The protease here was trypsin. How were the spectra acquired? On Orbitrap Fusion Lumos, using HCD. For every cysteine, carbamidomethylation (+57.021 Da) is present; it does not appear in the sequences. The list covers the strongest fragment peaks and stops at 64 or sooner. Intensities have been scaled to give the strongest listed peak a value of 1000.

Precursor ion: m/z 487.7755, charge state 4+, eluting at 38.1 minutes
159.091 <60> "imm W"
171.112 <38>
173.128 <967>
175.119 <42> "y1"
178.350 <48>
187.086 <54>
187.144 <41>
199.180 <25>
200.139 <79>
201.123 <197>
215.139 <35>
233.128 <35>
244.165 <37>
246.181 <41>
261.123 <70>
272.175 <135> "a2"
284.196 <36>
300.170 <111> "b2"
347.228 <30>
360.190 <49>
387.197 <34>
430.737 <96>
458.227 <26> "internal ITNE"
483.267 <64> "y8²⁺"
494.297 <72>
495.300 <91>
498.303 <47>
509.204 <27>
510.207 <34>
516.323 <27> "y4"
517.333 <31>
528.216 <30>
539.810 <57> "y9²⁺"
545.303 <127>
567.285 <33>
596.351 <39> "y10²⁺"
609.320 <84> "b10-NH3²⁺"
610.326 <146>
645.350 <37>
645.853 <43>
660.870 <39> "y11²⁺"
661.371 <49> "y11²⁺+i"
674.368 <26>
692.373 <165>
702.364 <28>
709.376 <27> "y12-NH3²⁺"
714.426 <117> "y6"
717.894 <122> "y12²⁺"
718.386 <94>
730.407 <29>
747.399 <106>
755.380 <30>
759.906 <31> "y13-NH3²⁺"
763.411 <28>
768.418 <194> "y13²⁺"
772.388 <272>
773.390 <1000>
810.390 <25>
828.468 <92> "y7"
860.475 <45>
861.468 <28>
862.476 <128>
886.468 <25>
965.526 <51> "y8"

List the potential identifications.
LWITNEIIHNPTVNKR - 0.99

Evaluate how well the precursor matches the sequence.
Using the theoretical m/z of 487.7745, one obtains an error of +2.0 ppm.

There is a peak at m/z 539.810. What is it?
m/z: 539.810 | Ion: y9²⁺ | Description: the last 9 residues (IHNPTVNKR), charge 2+

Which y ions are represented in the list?
y1, y4, y6, y7, y8, y9, y10, y11, y12 and y13.